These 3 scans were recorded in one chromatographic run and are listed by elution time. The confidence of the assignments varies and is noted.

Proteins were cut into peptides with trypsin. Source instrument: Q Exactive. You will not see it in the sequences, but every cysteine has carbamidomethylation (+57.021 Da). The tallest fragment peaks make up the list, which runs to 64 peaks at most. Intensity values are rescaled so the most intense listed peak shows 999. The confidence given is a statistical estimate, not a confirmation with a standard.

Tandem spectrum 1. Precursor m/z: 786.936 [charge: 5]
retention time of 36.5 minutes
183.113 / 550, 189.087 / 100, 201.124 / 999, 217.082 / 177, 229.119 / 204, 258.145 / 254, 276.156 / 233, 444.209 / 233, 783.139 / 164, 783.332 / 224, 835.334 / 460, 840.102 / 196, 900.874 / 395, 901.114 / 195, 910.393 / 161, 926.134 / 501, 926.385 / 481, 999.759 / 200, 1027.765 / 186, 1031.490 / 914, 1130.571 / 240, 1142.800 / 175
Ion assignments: no assignments
Top candidate: unidentified

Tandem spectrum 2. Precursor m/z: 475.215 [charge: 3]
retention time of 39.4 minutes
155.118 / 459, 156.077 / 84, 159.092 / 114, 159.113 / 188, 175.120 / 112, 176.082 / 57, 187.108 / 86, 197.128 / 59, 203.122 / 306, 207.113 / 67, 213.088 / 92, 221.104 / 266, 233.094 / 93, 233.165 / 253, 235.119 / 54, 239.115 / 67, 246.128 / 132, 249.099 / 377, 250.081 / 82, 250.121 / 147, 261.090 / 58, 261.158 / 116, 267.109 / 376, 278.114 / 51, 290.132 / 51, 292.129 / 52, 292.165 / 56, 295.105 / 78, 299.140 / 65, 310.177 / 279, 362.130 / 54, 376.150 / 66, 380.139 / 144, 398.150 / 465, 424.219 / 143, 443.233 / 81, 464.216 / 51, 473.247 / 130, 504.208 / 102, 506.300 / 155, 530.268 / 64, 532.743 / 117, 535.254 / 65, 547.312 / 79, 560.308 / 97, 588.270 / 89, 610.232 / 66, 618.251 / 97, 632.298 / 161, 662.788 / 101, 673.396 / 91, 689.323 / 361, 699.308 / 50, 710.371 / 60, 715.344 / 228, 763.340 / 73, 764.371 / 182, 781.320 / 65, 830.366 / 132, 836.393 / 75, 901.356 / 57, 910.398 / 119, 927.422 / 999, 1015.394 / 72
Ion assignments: no assignments
Top candidate: no confident match

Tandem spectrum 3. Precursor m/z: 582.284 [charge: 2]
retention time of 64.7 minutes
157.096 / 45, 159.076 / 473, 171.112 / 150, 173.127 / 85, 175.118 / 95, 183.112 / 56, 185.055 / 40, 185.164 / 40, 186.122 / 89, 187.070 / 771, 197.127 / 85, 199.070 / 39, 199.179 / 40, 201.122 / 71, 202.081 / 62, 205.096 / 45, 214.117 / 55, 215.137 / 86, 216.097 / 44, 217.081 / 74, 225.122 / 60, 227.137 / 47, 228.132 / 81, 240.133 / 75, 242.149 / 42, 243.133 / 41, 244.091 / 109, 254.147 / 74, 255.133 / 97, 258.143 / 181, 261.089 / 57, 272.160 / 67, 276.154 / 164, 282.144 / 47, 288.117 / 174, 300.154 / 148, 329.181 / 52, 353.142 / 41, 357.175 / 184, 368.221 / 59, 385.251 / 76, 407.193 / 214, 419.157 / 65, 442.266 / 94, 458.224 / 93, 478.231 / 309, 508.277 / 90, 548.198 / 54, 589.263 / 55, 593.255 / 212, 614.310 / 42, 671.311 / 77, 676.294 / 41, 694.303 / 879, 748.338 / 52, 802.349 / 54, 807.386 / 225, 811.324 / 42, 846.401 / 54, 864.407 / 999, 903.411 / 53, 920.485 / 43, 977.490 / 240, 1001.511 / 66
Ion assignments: no assignments
Top candidate: no reliable match